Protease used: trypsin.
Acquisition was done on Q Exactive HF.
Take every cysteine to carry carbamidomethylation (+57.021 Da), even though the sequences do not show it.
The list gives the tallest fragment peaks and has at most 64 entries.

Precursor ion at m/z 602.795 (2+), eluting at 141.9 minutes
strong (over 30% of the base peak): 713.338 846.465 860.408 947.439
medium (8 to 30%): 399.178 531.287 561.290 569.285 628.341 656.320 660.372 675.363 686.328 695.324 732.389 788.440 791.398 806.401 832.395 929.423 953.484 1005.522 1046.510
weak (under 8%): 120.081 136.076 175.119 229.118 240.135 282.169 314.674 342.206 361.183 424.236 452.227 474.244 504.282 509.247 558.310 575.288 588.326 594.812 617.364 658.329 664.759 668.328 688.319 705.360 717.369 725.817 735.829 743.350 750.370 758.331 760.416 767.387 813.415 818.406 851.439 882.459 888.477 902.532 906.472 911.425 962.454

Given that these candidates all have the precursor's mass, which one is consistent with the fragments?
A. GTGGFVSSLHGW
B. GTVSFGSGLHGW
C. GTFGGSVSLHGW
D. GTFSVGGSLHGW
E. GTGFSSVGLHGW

Candidate B.

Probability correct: 99%
Interpreted peaks: 120.081 [F immonium] | 240.135 [b3-H2O] | 399.178 [y3] | 569.285 [y5] | 656.320 [y6] | 695.324 [y7-H2O] | 713.338 [y7] | 806.401 [b9] | 860.408 [y8] | 929.423 [y9-H2O] | 947.439 [y9] | 1046.510 [y10]